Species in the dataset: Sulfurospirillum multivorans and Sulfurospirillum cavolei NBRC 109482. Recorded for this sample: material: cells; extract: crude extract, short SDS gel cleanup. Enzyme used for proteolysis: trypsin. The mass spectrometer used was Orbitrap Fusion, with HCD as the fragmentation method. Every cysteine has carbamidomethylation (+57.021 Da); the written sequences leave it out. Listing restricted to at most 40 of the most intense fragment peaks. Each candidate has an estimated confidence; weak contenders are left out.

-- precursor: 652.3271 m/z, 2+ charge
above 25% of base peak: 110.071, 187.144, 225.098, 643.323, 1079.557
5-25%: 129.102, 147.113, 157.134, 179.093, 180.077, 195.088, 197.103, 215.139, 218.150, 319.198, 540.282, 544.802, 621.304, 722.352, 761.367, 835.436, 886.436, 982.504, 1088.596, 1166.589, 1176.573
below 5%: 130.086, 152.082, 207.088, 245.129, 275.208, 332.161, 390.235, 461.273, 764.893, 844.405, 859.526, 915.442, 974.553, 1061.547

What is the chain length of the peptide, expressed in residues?
Peptide length = 12 residues.

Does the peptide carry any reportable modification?
Nope.

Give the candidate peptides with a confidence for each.
#1 HSPFITCAATAK, probability 0.99

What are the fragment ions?
immonium H at 110.071, y1-H2O at 129.102, y1-NH3 at 130.086, y1 at 147.113, a2 at 197.103, b2-H2O at 207.088, y2 at 218.150, b2 at 225.098, int(PF) at 245.129, y3 at 319.198, int(SPF) at 332.161, y4 at 390.235, y5 at 461.273, y10++ at 540.282, y6 at 621.304, precursor-H2O++ at 643.323, y7 at 722.352, y8 at 835.436, y9 at 982.504, y10-H2O at 1061.547, y10 at 1079.557, y11 at 1166.589
Probably mixed in: TLNDTEQLIKK/2 at m/z 651.87, with b2 at 215.139, y2 at 275.208, y7 at 859.526, b8 at 915.442, y8 at 974.553, y9 at 1088.596